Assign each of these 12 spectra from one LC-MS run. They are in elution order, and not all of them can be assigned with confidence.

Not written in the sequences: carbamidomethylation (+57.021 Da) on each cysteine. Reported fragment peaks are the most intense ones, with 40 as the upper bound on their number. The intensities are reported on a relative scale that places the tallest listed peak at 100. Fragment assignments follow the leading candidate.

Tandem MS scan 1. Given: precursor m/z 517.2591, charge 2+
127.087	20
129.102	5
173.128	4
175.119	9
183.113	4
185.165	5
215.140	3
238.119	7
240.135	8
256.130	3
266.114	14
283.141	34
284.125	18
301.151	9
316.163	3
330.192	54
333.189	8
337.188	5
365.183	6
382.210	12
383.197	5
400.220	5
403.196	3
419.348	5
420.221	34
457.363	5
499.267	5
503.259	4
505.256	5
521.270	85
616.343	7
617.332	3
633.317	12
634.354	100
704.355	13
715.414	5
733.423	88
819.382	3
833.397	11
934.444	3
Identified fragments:
y1 175.119
y5 505.256
y7 633.317
y8 704.355
y9 833.397
y10 934.444
b2-H2O 183.113
b4-H2O 383.197
a2 173.128
Match: VTEAGAMAAGR (confidence 90%)
Molecular formula: C41H72N14O15S
Error: +1.4 ppm
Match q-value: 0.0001
Organism: Mycobacterium tuberculosis

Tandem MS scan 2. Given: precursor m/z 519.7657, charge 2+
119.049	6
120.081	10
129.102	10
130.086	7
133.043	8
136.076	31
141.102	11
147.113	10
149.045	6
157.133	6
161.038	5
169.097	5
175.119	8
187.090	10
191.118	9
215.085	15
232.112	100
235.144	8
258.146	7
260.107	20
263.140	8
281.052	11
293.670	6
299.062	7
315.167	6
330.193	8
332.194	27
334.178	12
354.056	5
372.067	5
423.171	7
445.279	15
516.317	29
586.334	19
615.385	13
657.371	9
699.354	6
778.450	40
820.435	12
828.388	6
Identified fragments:
y1 175.119
y5 699.354
y6 828.388
immonium Y 136.076
Match: LPEYYPTR (confidence 90%)
Molecular formula: C49H71N11O14
Error: -1.3 ppm
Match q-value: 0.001
Organism: Mycobacterium tuberculosis
Further peaks fit a co-eluting peptide: CVYVAIGQK/2 at m/z 519.28, with y1 147.113, b2 260.107, y3 332.194, b3 423.171, y4 445.279, y5 516.317, y6 615.385, y7 778.450

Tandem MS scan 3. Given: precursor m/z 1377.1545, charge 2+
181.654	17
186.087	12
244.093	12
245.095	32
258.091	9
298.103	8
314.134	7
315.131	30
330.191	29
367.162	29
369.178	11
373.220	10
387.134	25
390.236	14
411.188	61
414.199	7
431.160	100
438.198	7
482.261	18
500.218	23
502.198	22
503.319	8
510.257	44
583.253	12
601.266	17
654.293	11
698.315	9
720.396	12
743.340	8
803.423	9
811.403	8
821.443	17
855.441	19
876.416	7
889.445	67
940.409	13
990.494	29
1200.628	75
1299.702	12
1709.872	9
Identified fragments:
y4 390.236
y5 503.319
y8 889.445
y9 990.494
y11 1200.628
y12 1299.702
y16 1709.872
y16^2+ 855.441
b2 186.087
b3 315.131
b4 414.199
b3-NH3 298.103
internal PTD 314.134
internal PCE 387.134
internal DPPT 411.188
internal PM(ox)AD 431.160
internal PCEL 500.218
internal PPTDV 510.257
internal PCELT 601.266
internal PITPCE 698.315
Match: ANEVEAPM(ox)ADPPTDVPITPCELTAAK (confidence 90%)
Molecular formula: C117H189N29O43S2
Error: +0.3 ppm
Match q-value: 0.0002
Organism: Mycobacterium tuberculosis

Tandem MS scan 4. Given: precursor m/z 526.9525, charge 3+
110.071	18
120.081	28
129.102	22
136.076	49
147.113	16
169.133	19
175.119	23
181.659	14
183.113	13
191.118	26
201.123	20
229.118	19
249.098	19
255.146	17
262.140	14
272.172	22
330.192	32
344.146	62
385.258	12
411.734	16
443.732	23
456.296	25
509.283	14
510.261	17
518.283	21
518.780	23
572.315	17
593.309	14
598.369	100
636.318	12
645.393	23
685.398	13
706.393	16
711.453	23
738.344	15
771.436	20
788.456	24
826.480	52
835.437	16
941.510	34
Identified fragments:
y1 147.113
y7 645.393
b6 738.344
y1-H2O 129.102
y4-NH3^2+ 201.123
immonium H 110.071
Match: QAHQICPVGAVVATK (confidence 60%)
Further peaks fit a co-eluting peptide: LDDLAAALPR/2 at m/z 527.80, with y1 175.119, b2 229.118, y2 272.172, b3 344.146, y3 385.258, y4 456.296, y6 598.369, y7 711.453, y8 826.480, y9 941.510

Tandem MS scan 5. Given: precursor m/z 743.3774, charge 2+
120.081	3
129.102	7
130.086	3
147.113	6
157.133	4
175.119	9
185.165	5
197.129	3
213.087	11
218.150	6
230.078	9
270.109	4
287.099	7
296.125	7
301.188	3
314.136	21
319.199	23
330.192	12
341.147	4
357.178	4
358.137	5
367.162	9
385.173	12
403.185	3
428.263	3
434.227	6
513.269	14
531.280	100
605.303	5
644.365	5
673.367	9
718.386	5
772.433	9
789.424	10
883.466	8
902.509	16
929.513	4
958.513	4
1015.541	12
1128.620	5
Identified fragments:
y1 175.119
y4 428.263
y7 673.367
y8 772.433
y9 958.513
y10 1015.541
y11 1128.620
b2 230.078
b3 287.099
b4 358.137
Match: NDGALGWVGTSPVGR (confidence 99%)
Molecular formula: C64H100N20O21
Error: +2.1 ppm
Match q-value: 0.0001
Organism: Mycobacterium tuberculosis
Further peaks fit a co-eluting peptide: LADNGILAIANTGSR/2 at m/z 743.40, with y6 605.303, y7 718.386, y8 789.424, y9 902.509

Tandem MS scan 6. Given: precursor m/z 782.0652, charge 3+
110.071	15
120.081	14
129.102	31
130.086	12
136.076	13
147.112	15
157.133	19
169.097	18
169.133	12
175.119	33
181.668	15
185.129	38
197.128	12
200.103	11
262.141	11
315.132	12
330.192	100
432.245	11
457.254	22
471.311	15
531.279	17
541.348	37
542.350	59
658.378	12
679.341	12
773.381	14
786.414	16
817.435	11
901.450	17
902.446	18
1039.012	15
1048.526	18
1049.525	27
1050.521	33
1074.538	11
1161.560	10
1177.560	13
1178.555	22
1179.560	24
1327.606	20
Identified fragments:
y1 147.112
y2 262.141
y4 432.245
y15^2+ 817.435
y19^2+ 1039.012
y20^2+ 1074.538
b2 197.128
y1-H2O 129.102
y1-NH3 130.086
a2 169.133
immonium Y 136.076
Match: VPAENAEYVGVRDVVGQEGLDK (confidence 90%)
Molecular formula: C101H162N28O36
Error: +1.3 ppm
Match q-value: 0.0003
Organism: Mycobacterium tuberculosis

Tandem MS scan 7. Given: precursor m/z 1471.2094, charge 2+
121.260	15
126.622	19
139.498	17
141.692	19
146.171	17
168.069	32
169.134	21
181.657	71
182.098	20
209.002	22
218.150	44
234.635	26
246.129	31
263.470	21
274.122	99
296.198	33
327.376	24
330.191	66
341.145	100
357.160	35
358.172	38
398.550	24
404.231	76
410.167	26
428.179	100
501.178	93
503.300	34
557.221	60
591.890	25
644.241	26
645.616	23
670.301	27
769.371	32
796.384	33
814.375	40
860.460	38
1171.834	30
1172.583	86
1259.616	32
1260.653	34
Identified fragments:
y2 218.150
y3 404.231
y4 503.300
y7 860.460
y10 1172.583
y11 1259.616
b2 274.122
b7 814.375
a2 246.129
internal PVV 296.198
internal PDQ 341.145
internal CPV 357.160
internal SPDQ 428.179
internal PDQC 501.178
internal PSQDE 557.221
internal PSQDEI 670.301
Match: ICLSPDQCPVVNEGLSPSQDEIVWAK (confidence 90%)
Molecular formula: C127H201N33O43S2
Error: +1.5 ppm
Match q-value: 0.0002
Organism: Mycobacterium tuberculosis

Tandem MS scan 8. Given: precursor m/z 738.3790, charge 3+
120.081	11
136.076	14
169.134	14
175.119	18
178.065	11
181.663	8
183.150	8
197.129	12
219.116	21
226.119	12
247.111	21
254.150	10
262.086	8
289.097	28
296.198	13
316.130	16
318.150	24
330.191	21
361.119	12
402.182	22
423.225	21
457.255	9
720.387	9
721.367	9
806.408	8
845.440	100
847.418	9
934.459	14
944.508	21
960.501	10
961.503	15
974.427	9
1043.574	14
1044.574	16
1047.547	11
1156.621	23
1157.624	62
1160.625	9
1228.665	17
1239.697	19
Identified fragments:
y1 175.119
y4 457.255
y8 845.440
y8^2+ 423.225
y9 944.508
y10 1043.574
y12 1239.697
b2 289.097
b3 402.182
b9 974.427
internal VPG 254.150
internal PVV 296.198
y10 M+1 1044.574
Match: CQLLTADGDPVVVPGPHGPQR (confidence 90%)
Molecular formula: C95H153N29O30S
Error: +4.2 ppm
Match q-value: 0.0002
Organism: Mycobacterium tuberculosis
Further peaks fit a co-eluting peptide: M(ox)VAPVLEEIATER/2 at m/z 737.39, with b2 247.111, b3 318.150, y7 847.418, y8 960.501, y10 1156.621

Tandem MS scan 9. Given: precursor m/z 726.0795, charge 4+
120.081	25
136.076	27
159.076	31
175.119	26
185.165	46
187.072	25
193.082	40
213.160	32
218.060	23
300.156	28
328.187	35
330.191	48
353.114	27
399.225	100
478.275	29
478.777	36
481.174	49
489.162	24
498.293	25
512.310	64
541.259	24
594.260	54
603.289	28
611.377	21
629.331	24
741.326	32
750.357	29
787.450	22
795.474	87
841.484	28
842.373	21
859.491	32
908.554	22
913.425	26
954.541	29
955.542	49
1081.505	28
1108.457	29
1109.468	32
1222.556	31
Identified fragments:
y1 175.119
y13-H2O^2+ 741.326
immonium F 120.081
immonium Y 136.076
Match: MKSDIHPAYEETTVVCGCGNTFQTR (confidence 60%)

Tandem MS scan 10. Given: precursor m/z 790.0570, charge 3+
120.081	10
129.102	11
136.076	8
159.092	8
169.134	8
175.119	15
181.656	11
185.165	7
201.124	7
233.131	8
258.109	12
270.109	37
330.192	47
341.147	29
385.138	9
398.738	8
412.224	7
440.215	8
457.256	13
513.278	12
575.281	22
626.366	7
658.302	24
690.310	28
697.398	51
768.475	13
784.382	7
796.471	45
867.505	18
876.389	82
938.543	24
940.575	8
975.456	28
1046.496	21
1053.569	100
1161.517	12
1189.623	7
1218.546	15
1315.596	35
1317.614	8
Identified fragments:
y1 175.119
y5 575.281
y6 690.310
y7 876.389
y8 975.456
y9 1046.496
y10 1161.517
y11 1218.546
y12 1315.596
y12^2+ 658.302
b4 513.278
b5 626.366
b6 697.398
b7 796.471
b7^2+ 398.738
b8 867.505
b9 938.543
b10 1053.569
b12-H2O 1189.623
a7 768.475
p-NH3^3+ 784.382
internal AAD 258.109
internal DPG 270.109
internal ADPG 341.147
internal DPGD 385.138
internal PGDAV 440.215
immonium W 159.092
Match: RLQDLAVAADPGDAVWDEAAER (confidence 99%)
Molecular formula: C101H158N30O36
Error: +1.5 ppm
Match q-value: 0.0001
Organism: Mycobacterium tuberculosis

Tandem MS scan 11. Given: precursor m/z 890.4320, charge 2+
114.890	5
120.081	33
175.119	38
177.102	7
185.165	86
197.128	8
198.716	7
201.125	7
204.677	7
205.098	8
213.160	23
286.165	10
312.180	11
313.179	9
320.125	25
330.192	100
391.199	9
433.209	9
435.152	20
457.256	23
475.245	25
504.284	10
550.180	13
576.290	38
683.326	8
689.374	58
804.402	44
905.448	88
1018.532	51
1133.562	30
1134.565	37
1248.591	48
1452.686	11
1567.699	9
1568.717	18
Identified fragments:
y1 175.119
y2 312.180
y3 475.245
y4 576.290
y5 689.374
y6 804.402
y7 905.448
y8 1018.532
y9 1133.562
y10 1248.591
y12 1452.686
y13 1567.699
b2 213.160
a2 185.165
internal GF-CO 177.102
internal GF 205.098
internal DGF 320.125
internal DGFD 435.152
immonium F 120.081
y9 M+1 1134.565
Match: LVDGFDDLTDITYHR (confidence 99%)
Molecular formula: C79H118N20O27
Error: +1.1 ppm
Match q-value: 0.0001
Organism: Mycobacterium tuberculosis

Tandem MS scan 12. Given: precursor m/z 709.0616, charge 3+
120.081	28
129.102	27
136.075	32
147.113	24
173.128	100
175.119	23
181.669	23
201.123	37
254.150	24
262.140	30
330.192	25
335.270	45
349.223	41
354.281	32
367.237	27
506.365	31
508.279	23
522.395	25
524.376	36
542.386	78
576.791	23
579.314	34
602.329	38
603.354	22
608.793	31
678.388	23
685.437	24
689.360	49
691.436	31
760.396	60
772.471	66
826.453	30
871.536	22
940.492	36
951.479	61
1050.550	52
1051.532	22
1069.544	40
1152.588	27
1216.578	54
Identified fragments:
y1 175.119
y7 685.437
y8 772.471
y9 871.536
immonium Y 136.075
Match: LVALSGTSYAAGYVSGVAALVR (confidence 45%); AVGELTPSVAALAALASPGSVSR picked at isotope +1 (confidence 10%)

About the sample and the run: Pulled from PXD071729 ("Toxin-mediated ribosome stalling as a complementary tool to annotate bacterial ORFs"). The sample was obtained from Mycobacterium tuberculosis H37Rv. Protease: trypsin. Recorded on Orbitrap Eclipse.